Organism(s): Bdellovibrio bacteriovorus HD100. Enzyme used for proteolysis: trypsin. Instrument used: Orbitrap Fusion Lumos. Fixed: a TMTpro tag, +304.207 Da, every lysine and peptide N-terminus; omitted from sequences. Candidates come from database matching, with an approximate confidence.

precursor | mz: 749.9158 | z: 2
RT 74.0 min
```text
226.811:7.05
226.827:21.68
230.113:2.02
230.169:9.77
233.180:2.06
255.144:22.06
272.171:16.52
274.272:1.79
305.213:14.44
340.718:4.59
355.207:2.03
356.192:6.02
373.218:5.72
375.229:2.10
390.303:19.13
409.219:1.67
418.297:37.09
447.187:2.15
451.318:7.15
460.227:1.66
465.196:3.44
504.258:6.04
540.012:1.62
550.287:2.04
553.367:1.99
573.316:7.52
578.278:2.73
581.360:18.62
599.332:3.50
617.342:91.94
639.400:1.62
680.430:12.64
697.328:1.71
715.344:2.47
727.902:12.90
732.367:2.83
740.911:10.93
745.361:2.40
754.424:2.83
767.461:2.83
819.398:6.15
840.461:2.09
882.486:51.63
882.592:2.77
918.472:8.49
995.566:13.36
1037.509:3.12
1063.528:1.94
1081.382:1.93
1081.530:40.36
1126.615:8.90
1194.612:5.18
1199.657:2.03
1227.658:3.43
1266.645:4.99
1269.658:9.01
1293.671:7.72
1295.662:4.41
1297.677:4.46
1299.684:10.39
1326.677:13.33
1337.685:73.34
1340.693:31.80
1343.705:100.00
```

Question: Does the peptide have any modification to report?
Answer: No, nothing to report.

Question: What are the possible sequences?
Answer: IYVSDIMTPR
Certainty: 0.99

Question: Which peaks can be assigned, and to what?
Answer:
255.144: y2-NH3
272.171: y2
305.213: whole tag
355.207: y3-H2O
356.192: y3-NH3
373.218: y3
390.303: a1
418.297: b1
447.187: int(SDIM)
465.196: int(YVSD)
504.258: y4
553.367: a2
581.360: b2
599.332: y5-H2O
617.342: y5
680.430: b3
715.344: y6-NH3
732.367: y6
740.911: precursor-H2O^2+
767.461: b4
819.398: y7
882.486: b5
918.472: y8
995.566: b6
1063.528: y9-H2O
1081.530: y9
1126.615: b7
1199.657: a8
1227.658: b8

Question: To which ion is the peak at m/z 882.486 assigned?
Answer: m/z 882.486 is due to b5, that is, the first 5 residues (IYVSD), charge 1+.

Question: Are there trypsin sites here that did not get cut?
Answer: Count: 0.